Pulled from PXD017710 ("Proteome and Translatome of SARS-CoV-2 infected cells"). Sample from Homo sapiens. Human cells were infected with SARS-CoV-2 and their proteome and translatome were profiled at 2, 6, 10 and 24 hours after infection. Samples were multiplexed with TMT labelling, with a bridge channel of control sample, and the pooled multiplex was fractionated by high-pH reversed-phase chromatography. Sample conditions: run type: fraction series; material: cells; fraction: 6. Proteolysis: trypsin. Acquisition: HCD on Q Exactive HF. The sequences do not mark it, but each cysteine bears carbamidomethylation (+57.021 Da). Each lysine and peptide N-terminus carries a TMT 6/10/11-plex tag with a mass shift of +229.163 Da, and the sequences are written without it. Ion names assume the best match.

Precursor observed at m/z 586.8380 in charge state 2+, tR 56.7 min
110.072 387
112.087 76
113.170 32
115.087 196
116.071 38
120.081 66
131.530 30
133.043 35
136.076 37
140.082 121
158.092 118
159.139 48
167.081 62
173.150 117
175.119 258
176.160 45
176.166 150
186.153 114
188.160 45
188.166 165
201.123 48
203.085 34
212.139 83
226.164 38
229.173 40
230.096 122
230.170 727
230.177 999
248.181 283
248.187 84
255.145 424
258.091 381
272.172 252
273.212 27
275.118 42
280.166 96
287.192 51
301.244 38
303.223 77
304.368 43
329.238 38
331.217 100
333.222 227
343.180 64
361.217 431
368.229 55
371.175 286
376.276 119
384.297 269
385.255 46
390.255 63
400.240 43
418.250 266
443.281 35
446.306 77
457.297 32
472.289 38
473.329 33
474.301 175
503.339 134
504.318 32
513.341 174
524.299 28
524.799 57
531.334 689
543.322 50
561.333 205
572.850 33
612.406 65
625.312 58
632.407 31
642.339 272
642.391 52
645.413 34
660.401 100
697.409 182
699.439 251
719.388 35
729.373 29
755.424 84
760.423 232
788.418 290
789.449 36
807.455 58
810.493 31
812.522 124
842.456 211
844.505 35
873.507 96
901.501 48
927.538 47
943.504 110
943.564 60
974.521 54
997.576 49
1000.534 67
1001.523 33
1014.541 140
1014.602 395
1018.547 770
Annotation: 112.087 (imm. R-NH3), 133.043 (imm. C(cam)), 158.092 (y1-NH3), 175.119 (y1), 230.170 (tag ion), 255.145 (y2-NH3), 272.172 (y2), 303.223 (a1), 331.217 (b1), 368.229 (y3-NH3), 371.175 (LPC internal), 385.255 (y3), 390.255 (a2), 400.240 (b2-H2O), 418.250 (b2), 503.339 (a3), 531.334 (b3), 625.312 (y5-NH3), 642.339 (y5), 755.424 (y6), 760.423 (a5), 788.418 (b5), 842.456 (y7), 873.507 (a6), 901.501 (b6)
Suggested sequence: TSLPCIPR (99%)
Monoisotopic mass: 1171.6586 Da | Mass error: +2.4 ppm | Matched intensity: 36% | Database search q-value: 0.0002 | Taxon: Homo sapiens | Observed mass: 1171.661 Da | Residues the ladder does not order: P4-C5